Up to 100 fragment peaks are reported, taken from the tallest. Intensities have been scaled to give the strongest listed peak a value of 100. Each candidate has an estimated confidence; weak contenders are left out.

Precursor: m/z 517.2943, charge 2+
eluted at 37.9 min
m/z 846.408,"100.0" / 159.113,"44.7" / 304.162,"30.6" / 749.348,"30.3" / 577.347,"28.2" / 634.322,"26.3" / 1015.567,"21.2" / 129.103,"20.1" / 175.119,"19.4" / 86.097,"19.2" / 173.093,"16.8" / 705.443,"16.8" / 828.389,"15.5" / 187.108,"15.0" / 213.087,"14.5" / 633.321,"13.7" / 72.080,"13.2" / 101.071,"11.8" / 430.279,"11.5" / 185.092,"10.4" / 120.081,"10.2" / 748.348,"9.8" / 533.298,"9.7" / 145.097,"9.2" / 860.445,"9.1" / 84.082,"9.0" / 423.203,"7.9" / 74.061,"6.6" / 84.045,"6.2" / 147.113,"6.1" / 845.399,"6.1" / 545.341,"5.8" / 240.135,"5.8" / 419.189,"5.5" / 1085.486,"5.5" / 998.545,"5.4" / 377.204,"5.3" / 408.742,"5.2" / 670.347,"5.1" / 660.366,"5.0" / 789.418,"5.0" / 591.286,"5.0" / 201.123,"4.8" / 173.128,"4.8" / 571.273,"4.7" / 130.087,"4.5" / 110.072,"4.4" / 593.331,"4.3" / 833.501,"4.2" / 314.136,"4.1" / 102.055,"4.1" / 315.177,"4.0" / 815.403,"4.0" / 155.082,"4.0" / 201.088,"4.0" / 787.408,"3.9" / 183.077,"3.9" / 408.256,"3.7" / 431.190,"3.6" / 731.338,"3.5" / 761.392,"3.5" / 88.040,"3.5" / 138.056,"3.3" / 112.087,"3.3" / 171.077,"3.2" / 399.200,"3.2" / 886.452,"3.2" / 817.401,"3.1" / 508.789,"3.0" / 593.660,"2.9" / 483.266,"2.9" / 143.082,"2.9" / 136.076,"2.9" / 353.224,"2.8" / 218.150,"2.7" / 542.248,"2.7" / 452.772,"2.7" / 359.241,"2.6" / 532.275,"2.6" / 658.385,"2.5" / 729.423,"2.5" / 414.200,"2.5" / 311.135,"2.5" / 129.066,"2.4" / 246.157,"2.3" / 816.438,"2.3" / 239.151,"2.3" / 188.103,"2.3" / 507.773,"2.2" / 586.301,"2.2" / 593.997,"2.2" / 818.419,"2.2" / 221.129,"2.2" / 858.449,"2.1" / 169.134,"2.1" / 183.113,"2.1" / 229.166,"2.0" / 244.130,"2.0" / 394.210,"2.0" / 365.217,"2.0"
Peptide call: EAQKFALAR - 0.99
Modifications: none | Chemical formula: C46H76N14O13 | Mass error: +2.3 ppm | Share of listed intensity explained: 23% | Backbone bonds with an ion: 8 of 8 | Source protein: Transmembrane protein 177 (TMEM177, Q53S58) | Residues: 148-156 | Stretches of unproven order: none
Ions assigned: 84.045: imm. E-H2O | 84.082: imm. K-NH3 | 86.097: imm. L/I | 101.071: imm. Q | 102.055: a1 | 112.087: imm. R-NH3 | 120.081: imm. F | 173.093: a2 | 175.119: y1 | 183.077: b2-H2O | 201.088: b2 | 246.157: y2 | 311.135: b3-H2O | 353.224: y6^2+ | 359.241: y3 | 408.742: y7-NH3^2+ | 430.279: y4 | 452.772: y8^2+ | 577.347: y5 | 586.301: b5-H2O | 705.443: y6 | 833.501: y7

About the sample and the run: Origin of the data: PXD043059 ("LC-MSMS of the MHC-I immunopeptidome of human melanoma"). The sample was taken from Homo sapiens. Conditions of this sample: extract: MHC class I immunoprecipitated peptides. Peptides analyzed as is, no protease digest. Analysis was carried out on orbitrap.